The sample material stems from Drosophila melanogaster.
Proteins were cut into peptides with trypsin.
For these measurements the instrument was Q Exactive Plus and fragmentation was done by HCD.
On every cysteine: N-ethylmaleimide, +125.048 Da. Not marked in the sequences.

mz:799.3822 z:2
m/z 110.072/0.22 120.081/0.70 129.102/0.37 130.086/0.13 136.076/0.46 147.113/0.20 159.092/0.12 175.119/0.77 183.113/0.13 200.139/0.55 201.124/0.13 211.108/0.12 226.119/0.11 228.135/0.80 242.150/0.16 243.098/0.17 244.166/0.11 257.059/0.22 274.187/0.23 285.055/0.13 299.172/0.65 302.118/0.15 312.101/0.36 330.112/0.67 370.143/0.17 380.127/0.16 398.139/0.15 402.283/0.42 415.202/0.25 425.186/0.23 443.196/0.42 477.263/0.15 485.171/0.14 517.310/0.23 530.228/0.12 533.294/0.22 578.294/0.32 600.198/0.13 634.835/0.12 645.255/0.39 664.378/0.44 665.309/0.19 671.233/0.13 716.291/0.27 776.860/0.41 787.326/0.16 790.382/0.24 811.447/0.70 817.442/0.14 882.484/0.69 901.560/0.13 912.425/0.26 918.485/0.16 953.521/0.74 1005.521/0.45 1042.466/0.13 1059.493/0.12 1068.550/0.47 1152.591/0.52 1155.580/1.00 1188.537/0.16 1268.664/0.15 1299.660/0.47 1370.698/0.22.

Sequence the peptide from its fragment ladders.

Since the precursor at m/z 799.3822 has charge 2+, its neutral mass is 1596.750 Da.

With water plus a proton (19.018) as the starting point, the y ladder from the C-terminus reads:
y1 175.119: +156.101 = R
y2 274.187: +99.068 = V
y3 402.283: +128.096 = K
y4 517.310: +115.027 = D
y5 664.378: +147.068 = F
y6 811.447: +147.069 = F
y7 882.484: +71.037 = A
y8 953.521: +71.037 = A
y9 1068.550: +115.029 = D
y10 1155.580: +87.030 = S
y11 1268.664: +113.084 = L/I
Subtract the last y ion from the whole peptide (MH+): 329.09 = possibly C(+125.05) + T

b fragments, read from the N-terminus, starting with one proton (1.007):
b2 330.112: +329.105 = possibly C(+125.05) + T
b3 443.196: +113.084 = L/I
b4 530.228: +87.032 = S
b5 645.255: +115.027 = D
b6 716.291: +71.036 = A
b7 787.326: +71.035 = A

So far the sequence reads (329.105 Da)LSDAAFFDKVR, with masses in place of the unread parts. Any L could be I.

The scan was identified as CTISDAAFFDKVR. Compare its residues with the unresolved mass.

- C[+125.0477]T: calculated 329.105, observed 329.105
The whole peptide comes to 1596.761 Da, against 1596.750 measured.

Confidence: strong
Fragment ions: 1155.580 y10, 175.119 y1, 953.521 y8, 120.081 imm F, 811.447 y6, 882.484 y7, 330.112 b2, 1068.550 y9, 664.378 y5, 443.196 b3, 402.283 y3, 645.255 b5, 312.101 b2-H2O, 578.294 y10 2+, 716.291 b6, 415.202 a3, 790.382 prec-H2O 2+, 274.187 y2, 517.310 y4, 425.186 b3-H2O, 787.326 b7, 302.118 a2, 477.263 y8 2+, 1268.664 y11, 183.113 int(IS-H2O), 201.124 int(IS), 634.835 y11 2+, 530.228 b4